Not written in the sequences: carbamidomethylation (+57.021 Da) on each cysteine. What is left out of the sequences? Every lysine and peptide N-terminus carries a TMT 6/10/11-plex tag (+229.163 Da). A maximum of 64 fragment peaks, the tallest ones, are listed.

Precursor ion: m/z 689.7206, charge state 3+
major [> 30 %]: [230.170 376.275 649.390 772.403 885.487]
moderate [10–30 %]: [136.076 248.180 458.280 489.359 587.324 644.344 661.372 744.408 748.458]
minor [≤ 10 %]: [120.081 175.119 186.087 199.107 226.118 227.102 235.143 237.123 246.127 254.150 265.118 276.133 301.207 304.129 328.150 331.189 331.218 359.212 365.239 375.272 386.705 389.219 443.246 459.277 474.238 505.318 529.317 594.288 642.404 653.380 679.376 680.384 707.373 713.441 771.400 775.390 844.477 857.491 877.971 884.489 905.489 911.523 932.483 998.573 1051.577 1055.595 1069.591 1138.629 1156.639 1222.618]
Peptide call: EVEGQILGTYVCIK
ID confidence: 99%
Modifications: only the fixed ones
Chemical formula: C87[13C]8H157N19[15N]2O27S
Monoisotopic mass: 2066.1488 Da
Precursor mass error: -4.2 ppm
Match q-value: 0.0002
From protein: C4b-binding protein beta chain (C4BPB, P20851)
Protein positions: 38-51
Precursor neutral mass: 2066.140 Da
Stretches of unproven order: none
Identified fragments:
immonium Y 136.08
int. GQ 186.09
cleaved tag 230.17
int. TY-28 237.12
int. TY 265.12
a1 331.22
b1 359.21
y1 376.28
b2 458.28
y2 489.36
b3 587.32
b4 644.34
y3 649.39
a5 744.41
y4 748.46
b5 772.40
a6 857.49
b6 885.49
y5 911.52
b7 998.57
y7-18 1051.58
b8 1055.60
y7 1069.59
b9-18 1138.63
b9 1156.64

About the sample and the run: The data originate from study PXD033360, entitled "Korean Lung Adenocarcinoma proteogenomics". Source species: Homo sapiens. Recorded for this sample: material: lung tissue; clinical group: never-smoker lung adenocarcinoma without EGFR or ALK alteration; extract: tryptic peptides, high-pH reversed-phase fraction, global proteome; fraction: 21. The protease used was trypsin. The spectra come from Q Exactive, and fragmentation was by HCD.